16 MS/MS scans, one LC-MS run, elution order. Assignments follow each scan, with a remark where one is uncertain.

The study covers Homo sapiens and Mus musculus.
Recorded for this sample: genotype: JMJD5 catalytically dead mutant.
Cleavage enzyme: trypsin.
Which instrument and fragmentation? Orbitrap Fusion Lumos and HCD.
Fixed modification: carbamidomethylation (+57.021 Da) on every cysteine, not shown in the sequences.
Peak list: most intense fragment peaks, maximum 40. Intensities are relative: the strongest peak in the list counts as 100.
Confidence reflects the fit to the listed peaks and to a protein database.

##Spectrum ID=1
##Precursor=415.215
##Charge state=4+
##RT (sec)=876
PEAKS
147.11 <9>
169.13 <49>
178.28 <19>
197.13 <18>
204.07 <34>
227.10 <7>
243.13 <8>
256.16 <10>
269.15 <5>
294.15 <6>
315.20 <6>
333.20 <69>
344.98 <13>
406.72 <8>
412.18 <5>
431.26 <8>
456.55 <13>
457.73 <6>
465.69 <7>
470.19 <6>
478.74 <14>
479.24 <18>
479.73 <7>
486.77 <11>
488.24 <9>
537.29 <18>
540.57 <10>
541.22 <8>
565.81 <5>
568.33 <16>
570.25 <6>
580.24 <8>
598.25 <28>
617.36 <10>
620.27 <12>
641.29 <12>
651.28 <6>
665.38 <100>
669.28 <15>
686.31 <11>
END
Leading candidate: APEGGEGAQPVPGHARK
Confidence: 0.99
Protein: BCL-6 corepressor (BCOR, Q6W2J9)
Peak assignments: 147.11 [y1] | 256.16 [y4++] | 568.33 [y5] | 665.38 [y6] | 333.20 [y6++] | 431.26 [y8++] | 412.18 [b5] | 541.22 [b6] | 598.25 [b7] | 669.28 [b8] | 486.77 [y9-NH3++] | 580.24 [b7-H2O] | 651.28 [b8-H2O] | 570.25 [a7] | 641.29 [a8] | 169.13 [internal PV-CO] | 197.13 [internal PV] | 227.10 [internal PE] | 470.19 [internal PEGGE]

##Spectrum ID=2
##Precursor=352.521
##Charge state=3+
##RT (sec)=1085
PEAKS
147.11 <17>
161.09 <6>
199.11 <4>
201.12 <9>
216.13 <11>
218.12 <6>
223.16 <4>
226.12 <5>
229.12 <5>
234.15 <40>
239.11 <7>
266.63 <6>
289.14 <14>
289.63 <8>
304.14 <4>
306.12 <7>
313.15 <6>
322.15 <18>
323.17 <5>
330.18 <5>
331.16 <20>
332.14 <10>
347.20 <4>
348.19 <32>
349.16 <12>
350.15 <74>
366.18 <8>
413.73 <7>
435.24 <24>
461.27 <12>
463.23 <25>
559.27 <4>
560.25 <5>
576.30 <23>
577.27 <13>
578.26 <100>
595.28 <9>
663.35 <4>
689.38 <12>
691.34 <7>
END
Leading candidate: QTHIDINSK
Confidence: 0.99
Protein: Erbin (ERBIN, Q96RT1)
Peak assignments: 147.11 [y1] | 234.15 [y2] | 348.19 [y3] | 461.27 [y4] | 576.30 [y5] | 689.38 [y6] | 413.73 [y7++] | 595.28 [b5] | 216.13 [y2-H2O] | 330.18 [y3-H2O] | 331.16 [y3-NH3] | 559.27 [y5-NH3] | 349.16 [b3-H2O] | 350.15 [b3-NH3] | 463.23 [b4-NH3] | 577.27 [b5-H2O] | 578.26 [b5-NH3] | 289.14 [b5-H2O++] | 289.63 [b5-NH3++] | 691.34 [b6-NH3] | 201.12 [internal ID-CO] | 229.12 [internal ID] | 239.11 [internal TH] | 366.18 [internal HID]

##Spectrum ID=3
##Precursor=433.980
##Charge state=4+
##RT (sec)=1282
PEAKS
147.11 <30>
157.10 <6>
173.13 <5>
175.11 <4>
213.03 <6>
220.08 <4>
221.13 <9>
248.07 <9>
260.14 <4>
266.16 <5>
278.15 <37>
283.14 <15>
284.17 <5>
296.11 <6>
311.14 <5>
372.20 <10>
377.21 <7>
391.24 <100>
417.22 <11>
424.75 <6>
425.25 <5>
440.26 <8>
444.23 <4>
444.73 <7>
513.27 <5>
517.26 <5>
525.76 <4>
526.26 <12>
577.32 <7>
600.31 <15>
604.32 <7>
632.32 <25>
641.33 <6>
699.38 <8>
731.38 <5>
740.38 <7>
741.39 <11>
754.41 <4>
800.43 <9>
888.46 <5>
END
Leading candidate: NRTPYVTTTVSAHSAK
Confidence: 0.99
Peak assignments: 147.11 [y1] | 600.31 [y6] | 699.38 [y7] | 800.43 [y8] | 372.20 [b3] | 632.32 [b5] | 731.38 [b6] | 604.32 [a5]

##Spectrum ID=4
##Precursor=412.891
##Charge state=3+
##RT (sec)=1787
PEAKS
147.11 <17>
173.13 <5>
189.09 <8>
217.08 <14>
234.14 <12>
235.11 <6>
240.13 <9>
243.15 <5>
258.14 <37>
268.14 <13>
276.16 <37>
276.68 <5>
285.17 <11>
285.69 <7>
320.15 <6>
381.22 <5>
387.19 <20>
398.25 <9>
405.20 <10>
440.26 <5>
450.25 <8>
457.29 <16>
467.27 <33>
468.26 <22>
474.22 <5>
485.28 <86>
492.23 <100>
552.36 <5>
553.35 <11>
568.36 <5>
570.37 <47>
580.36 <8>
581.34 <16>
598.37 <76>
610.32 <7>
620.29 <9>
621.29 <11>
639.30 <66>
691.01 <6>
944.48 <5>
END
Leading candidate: QRLSLFSEEK
Confidence: 0.99
Protein: Centrosomal protein of 85 kDa-like (CEP85L, Q5SZL2)
Peak assignments: 147.11 [y1] | 276.16 [y2] | 405.20 [y3] | 492.23 [y4] | 639.30 [y5] | 320.15 [y5++] | 285.17 [b2] | 398.25 [b3] | 485.28 [b4] | 243.15 [b4++] | 598.37 [b5] | 258.14 [y2-H2O] | 387.19 [y3-H2O] | 474.22 [y4-H2O] | 621.29 [y5-H2O] | 268.14 [b2-NH3] | 381.22 [b3-NH3] | 467.27 [b4-H2O] | 468.26 [b4-NH3] | 234.14 [b4-H2O++] | 580.36 [b5-H2O] | 581.34 [b5-NH3] | 944.48 [b8-NH3] | 457.29 [a4] | 570.37 [a5] | 189.09 [internal SE-CO] | 217.08 [internal SE] | 235.11 [internal FS]

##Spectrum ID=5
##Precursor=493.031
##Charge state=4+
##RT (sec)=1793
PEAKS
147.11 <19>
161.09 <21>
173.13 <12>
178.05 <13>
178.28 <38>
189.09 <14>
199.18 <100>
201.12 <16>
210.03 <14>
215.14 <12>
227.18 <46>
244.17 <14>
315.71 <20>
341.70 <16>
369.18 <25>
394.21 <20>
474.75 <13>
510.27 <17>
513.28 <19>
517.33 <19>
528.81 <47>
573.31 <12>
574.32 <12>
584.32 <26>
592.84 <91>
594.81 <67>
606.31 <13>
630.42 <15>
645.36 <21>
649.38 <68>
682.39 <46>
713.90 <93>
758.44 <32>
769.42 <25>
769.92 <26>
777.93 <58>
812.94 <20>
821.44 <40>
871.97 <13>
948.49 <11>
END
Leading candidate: LLTSQELQMQRQIRPK
Confidence: 0.99
Protein: Probable helicase senataxin (SETX, Q7Z333)
Peak assignments: 147.11 [y1] | 244.17 [y2] | 528.81 [y8++] | 592.84 [y9++] | 649.38 [y10++] | 713.90 [y11++] | 777.93 [y12++] | 821.44 [y13++] | 871.97 [y14++] | 227.18 [b2] | 584.32 [y9-NH3++] | 769.42 [y12-NH3++] | 199.18 [a2] | 161.09 [internal TS-CO] | 189.09 [internal TS] | 215.14 [internal LT] | 769.92 [y12-NH3++ isotope]

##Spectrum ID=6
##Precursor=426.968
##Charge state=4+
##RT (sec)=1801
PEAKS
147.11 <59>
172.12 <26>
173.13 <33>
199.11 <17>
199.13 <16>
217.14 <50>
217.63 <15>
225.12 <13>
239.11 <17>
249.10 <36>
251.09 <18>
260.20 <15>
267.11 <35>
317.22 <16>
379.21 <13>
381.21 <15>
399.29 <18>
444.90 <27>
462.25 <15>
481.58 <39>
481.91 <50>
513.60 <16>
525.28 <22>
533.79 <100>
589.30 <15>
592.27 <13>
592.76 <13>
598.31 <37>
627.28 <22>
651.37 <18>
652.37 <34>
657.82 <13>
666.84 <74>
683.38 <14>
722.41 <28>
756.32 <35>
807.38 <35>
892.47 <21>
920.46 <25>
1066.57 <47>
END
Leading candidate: MLQHEPDRAFYGLK
Confidence: 0.99
Peak assignments: 147.11 [y1] | 260.20 [y2] | 317.22 [y3] | 1066.57 [y9] | 533.79 [y9++] | 598.31 [y10++] | 666.84 [y11++] | 444.90 [y11+++] | 525.28 [y13+++] | 589.30 [y10-H2O++] | 217.14 [a2] | 239.11 [internal HE-CO] | 249.10 [internal HE-H2O] | 267.11 [internal HE] | 379.21 [internal LQH]

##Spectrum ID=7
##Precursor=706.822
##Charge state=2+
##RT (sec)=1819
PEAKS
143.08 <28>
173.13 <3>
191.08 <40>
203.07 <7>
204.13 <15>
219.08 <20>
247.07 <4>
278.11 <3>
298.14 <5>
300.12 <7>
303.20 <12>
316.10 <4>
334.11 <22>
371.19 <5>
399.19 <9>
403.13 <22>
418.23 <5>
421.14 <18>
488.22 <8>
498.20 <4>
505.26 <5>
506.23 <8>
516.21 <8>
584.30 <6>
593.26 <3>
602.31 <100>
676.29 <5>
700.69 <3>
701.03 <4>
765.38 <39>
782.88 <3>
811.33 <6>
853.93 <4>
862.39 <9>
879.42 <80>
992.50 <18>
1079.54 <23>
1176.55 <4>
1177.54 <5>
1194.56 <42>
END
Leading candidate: SMDSINYPSDVGK
Confidence: 0.99
Protein: Pleckstrin homology domain-containing family G member 1 (PLEKHG1, Q9ULL1)
Peak assignments: 204.13 [y2] | 303.20 [y3] | 418.23 [y4] | 505.26 [y5] | 602.31 [y6] | 765.38 [y7] | 879.42 [y8] | 992.50 [y9] | 1079.54 [y10] | 1194.56 [y11] | 219.08 [b2] | 334.11 [b3] | 421.14 [b4] | 811.33 [b7] | 584.30 [y6-H2O] | 862.39 [y8-NH3] | 1176.55 [y11-H2O] | 1177.54 [y11-NH3] | 316.10 [b3-H2O] | 403.13 [b4-H2O] | 516.21 [b5-H2O] | 191.08 [a2] | 203.07 [internal DS] | 247.07 [internal MD] | 278.11 [internal NY] | 300.12 [internal PSD] | 399.19 [internal PSDV]

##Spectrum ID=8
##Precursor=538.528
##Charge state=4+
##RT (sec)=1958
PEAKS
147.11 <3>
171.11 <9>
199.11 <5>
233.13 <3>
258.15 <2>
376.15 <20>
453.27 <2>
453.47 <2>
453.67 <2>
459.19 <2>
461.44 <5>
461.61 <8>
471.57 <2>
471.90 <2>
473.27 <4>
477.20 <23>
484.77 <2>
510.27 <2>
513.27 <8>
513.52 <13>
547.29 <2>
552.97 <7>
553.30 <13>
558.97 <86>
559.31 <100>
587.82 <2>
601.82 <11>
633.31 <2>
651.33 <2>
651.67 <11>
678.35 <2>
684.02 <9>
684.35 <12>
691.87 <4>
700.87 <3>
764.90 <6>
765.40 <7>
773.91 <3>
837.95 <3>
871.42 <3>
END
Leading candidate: TPYDPRWMLAGRPHPTQK
Confidence: 0.90
Protein: Acetyl-CoA carboxylase 1 (ACACA, Q13085)
Peak assignments: 147.11 [y1] | 473.27 [y4] | 837.95 [y14++] | 558.97 [y14+++] | 651.67 [y16+++] | 684.02 [y17+++] | 513.27 [y17++++] | 199.11 [b2] | 477.20 [b4] | 258.15 [y2-NH3] | 459.19 [b4-H2O] | 171.11 [a2] | 376.15 [internal PYD] | 513.52 [y17++++ isotope] | 559.31 [y14+++ isotope] | 684.35 [y17+++ isotope]

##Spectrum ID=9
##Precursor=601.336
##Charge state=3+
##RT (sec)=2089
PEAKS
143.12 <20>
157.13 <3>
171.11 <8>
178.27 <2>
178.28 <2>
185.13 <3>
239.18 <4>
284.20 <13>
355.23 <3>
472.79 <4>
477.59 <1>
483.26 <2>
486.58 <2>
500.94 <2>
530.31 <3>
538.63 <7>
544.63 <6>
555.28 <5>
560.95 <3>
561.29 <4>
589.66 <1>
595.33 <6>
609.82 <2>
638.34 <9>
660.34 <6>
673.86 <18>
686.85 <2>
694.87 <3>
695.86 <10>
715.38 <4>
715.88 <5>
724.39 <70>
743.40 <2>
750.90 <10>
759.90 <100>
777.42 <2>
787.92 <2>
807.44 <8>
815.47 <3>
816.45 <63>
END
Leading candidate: GLLATASEDRSVRIWK
Confidence: 0.85
Other contenders: GLLATASEDRSVRLWK [0.05]
The I/L forms fit the peaks equally well.
Peak assignments (top candidate): 472.79 [y7++] | 530.31 [y8++] | 638.34 [y10++] | 673.86 [y11++] | 724.39 [y12++] | 759.90 [y13++] | 816.45 [y14++] | 544.63 [y14+++] | 171.11 [b2] | 284.20 [b3] | 355.23 [b4] | 743.40 [b8] | 715.38 [y12-H2O++] | 715.88 [y12-NH3++] | 750.90 [y13-H2O++] | 807.44 [y14-H2O++] | 143.12 [a2] | 595.33 [prec-H2O+++] | 157.13 [internal LA-CO] | 185.13 [internal LA]

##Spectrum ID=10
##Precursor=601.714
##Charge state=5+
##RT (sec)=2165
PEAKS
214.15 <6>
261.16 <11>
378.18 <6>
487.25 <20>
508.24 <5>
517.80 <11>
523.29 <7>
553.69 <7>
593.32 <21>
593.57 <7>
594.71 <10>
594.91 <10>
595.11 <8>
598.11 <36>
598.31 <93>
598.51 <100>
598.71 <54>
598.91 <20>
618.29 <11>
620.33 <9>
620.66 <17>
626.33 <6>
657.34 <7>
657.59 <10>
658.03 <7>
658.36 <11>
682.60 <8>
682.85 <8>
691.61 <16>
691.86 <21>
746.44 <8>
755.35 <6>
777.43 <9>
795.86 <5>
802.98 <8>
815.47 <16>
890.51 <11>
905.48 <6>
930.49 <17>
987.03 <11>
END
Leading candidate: QLHSETQRLIRESALNLPYHMPENK
Confidence: 0.90
Protein: Claspin (CLSPN, Q9HAW4)
Peak assignments: 261.16 [y2] | 487.25 [y4] | 618.29 [y5] | 755.35 [y6] | 378.18 [y6++] | 508.24 [y8++] | 930.49 [b16-NH3++] | 987.03 [b17-NH3++] | 214.15 [a2] | 598.11 [prec-H2O^5] | 598.31 [prec-NH3^5] | 598.51 [prec-NH3^5 isotope] | 598.71 [prec-NH3^5 2nd isotope] | 598.91 [prec-NH3^5 3rd isotope]

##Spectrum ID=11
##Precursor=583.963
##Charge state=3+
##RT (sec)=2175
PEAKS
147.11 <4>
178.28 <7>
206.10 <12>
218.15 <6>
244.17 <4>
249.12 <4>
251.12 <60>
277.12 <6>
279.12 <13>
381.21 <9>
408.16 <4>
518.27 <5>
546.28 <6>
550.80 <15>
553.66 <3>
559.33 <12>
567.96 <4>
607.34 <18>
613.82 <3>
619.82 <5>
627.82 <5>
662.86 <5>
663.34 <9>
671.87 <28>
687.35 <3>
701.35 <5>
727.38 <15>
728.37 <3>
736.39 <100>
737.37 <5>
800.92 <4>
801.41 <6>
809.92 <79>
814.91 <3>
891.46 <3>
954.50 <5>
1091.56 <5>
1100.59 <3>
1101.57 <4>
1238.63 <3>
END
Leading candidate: MFEELGQRLQHYAK
Confidence: 0.99
Protein: Heat shock protein 105 kDa (HSPH1, Q92598)
Peak assignments: 147.11 [y1] | 218.15 [y2] | 381.21 [y3] | 518.27 [y4] | 1100.59 [y9] | 550.80 [y9++] | 607.34 [y10++] | 671.87 [y11++] | 736.39 [y12++] | 809.92 [y13++] | 279.12 [b2] | 408.16 [b3] | 662.86 [y11-H2O++] | 727.38 [y12-H2O++] | 800.92 [y13-H2O++] | 801.41 [y13-NH3++] | 251.12 [a2] | 249.12 [internal FE-CO] | 277.12 [internal FE]

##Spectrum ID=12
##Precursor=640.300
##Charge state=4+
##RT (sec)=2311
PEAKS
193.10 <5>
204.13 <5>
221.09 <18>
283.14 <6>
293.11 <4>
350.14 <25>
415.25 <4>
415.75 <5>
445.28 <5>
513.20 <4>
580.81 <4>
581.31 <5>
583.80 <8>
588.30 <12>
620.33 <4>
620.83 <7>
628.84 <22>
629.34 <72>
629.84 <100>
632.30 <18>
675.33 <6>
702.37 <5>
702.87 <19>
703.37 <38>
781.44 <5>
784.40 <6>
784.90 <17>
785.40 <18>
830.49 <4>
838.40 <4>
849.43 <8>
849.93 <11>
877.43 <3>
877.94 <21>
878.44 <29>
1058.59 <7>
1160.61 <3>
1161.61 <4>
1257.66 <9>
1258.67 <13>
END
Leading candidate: QAILEMDAIHHPGFCYSPEGGTK
Confidence: 0.60
Peak assignments: 588.30 [y6] | 675.33 [y7] | 838.40 [y8]

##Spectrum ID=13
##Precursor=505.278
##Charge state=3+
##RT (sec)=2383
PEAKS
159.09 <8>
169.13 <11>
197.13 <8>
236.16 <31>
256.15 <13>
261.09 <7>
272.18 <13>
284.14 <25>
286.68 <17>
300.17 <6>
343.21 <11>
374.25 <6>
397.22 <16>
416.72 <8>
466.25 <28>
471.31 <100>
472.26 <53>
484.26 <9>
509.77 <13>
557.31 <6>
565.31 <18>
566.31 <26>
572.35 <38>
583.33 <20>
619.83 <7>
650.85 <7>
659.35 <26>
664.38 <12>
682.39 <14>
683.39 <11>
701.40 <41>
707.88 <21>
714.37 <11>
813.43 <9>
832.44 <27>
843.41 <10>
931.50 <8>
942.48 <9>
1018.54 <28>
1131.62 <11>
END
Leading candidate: VPWLSVMETPARK
Confidence: 0.99
Protein: SUMO-interacting motif-containing protein 1 (SIMC1, Q8NDZ2)
Peak assignments: 374.25 [y3] | 471.31 [y4] | 236.16 [y4++] | 572.35 [y5] | 286.68 [y5++] | 701.40 [y6] | 832.44 [y7] | 416.72 [y7++] | 931.50 [y8] | 466.25 [y8++] | 1018.54 [y9] | 509.77 [y9++] | 1131.62 [y10] | 566.31 [y10++] | 659.35 [y11++] | 707.88 [y12++] | 472.26 [y12+++] | 197.13 [b2] | 583.33 [b5] | 682.39 [b6] | 813.43 [b7] | 942.48 [b8] | 683.39 [y6-H2O] | 557.31 [y10-H2O++] | 650.85 [y11-NH3++] | 565.31 [b5-H2O] | 664.38 [b6-H2O] | 169.13 [a2] | 256.15 [internal PW-CO] | 261.09 [internal ME] | 272.18 [internal WL-CO] | 284.14 [internal PW] | 300.17 [internal WL] | 397.22 [internal PWL] | 484.26 [internal PWLS] | 714.37 [internal PWLSVM] | 159.09 [W immonium]

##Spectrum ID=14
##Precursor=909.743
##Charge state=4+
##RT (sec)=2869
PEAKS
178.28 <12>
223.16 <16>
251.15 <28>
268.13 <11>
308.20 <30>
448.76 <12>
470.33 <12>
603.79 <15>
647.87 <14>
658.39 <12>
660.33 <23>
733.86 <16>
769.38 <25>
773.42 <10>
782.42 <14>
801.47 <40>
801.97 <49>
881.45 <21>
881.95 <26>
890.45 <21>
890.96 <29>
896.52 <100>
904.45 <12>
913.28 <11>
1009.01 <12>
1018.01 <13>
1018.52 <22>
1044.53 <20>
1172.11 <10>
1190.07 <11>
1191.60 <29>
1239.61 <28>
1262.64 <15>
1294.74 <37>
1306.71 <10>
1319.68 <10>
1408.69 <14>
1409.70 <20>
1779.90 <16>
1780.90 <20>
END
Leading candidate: LIHTLDDRTQLWASEPGTPPLPTSLPSQNPILK
Confidence: 0.60
Peak assignments: 470.33 [y4] | 896.52 [y8] | 448.76 [y8++] | 1294.74 [y12] | 647.87 [y12++] | 801.47 [y15++] | 1306.71 [b11] | 782.42 [b13++] | 1779.90 [b15] | 890.45 [b15++] | 1018.01 [b18++] | 773.42 [b13-H2O++] | 881.45 [b15-H2O++] | 1009.01 [b18-H2O++] | 308.20 [internal PPL] | 801.97 [y15++ isotope] | 881.95 [b15-H2O++ isotope] | 890.96 [b15++ isotope] | 1018.52 [b18++ isotope] | 1780.90 [b15 isotope]
Likely interfering peptide: HLVGGERDPMNLFAFGDVDGVGINAK (3+), giving 251.15 [b2] | 658.39 [y7] | 1044.53 [y11] | 1191.60 [y12] | 1262.64 [y13] | 1409.70 [y14]

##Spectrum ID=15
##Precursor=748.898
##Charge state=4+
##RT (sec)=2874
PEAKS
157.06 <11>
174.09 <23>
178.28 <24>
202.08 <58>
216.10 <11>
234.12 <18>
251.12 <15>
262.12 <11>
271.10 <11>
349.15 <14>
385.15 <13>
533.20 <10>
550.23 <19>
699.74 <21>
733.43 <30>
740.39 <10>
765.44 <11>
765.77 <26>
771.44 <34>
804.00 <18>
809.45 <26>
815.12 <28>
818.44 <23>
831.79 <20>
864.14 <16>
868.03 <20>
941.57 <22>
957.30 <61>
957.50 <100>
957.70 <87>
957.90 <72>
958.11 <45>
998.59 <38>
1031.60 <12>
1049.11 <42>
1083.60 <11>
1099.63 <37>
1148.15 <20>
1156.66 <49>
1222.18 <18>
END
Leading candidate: NSSNFMNTTNFQSLRPLPSIRILVDK
Confidence: 0.90
Protein: Intermembrane lipid transfer protein VPS13B (VPS13B, Q7Z7G8)
Peak assignments: 804.00 [y14++] | 868.03 [y15++] | 941.57 [y16++] | 998.59 [y17++] | 1049.11 [y18++] | 699.74 [y18+++] | 1099.63 [y19++] | 733.43 [y19+++] | 1156.66 [y20++] | 771.44 [y20+++] | 1222.18 [y21++] | 815.12 [y21+++] | 864.14 [y22+++] | 202.08 [b2] | 550.23 [b5] | 1148.15 [y20-NH3++] | 271.10 [b3-H2O] | 385.15 [b4-H2O] | 533.20 [b5-NH3] | 174.09 [a2] | 216.10 [internal NT] | 234.12 [internal NF-CO] | 262.12 [internal NF] | 349.15 [internal SNF]

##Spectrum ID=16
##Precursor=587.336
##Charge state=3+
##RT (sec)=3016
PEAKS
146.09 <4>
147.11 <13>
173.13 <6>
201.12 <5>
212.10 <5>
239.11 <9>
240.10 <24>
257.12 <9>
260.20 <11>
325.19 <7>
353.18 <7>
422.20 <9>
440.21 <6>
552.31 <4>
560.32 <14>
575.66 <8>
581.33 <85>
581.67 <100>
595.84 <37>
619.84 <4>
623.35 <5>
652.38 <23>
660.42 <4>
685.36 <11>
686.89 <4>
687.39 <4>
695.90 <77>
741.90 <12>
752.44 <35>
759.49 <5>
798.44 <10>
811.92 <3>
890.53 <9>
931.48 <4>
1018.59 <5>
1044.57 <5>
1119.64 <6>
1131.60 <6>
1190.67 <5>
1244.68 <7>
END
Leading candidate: QQISLATQMVRMILK
Confidence: 0.99
Peak assignments: 147.11 [y1] | 260.20 [y2] | 660.42 [y5] | 759.49 [y6] | 890.53 [y7] | 1018.59 [y8] | 1119.64 [y9] | 560.32 [y9++] | 1190.67 [y10] | 595.84 [y10++] | 652.38 [y11++] | 695.90 [y12++] | 752.44 [y13++] | 257.12 [b2] | 686.89 [y12-H2O++] | 239.11 [b2-H2O] | 240.10 [b2-NH3] | 353.18 [b3-NH3] | 440.21 [b4-NH3] | 552.31 [b5-H2O] | 623.35 [b6-H2O] | 619.84 [b11-H2O++] | 685.36 [b12-H2O++] | 741.90 [b13-H2O++] | 798.44 [b14-H2O++] | 581.33 [prec-H2O+++] | 581.67 [prec-NH3+++] | 173.13 [internal IS-CO] | 201.12 [internal IS] | 687.39 [y12-H2O++ isotope]